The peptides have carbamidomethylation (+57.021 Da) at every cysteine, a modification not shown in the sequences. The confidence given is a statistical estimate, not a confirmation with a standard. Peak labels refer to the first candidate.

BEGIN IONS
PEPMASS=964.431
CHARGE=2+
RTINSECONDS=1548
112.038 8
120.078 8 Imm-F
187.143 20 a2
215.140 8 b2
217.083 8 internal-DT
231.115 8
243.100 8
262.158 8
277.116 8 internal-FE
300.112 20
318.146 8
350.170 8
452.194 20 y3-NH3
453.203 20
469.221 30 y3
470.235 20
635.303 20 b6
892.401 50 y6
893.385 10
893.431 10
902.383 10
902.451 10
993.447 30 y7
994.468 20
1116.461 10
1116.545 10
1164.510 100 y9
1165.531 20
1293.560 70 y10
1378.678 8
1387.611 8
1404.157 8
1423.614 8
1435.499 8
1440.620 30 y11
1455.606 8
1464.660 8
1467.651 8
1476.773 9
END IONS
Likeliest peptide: TIGDTFEGNTPYYYMR
Confidence: 0.90
PTMs: none; Molecular formula: C87H122N20O28S; Bonds covered: 7 of 15; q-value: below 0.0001; Measured neutral mass: 1926.847 Da; Order not shown by the fragments: T1-I2, G3-T5, G8-N9, P11-Y13, Y14-R16

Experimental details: The sample: organism: Schwanniomyces etchellsii; strain: CECT 11406; material: yeast cells. The enzyme used for digestion was trypsin. Which instrument? TripleTOF 6600+.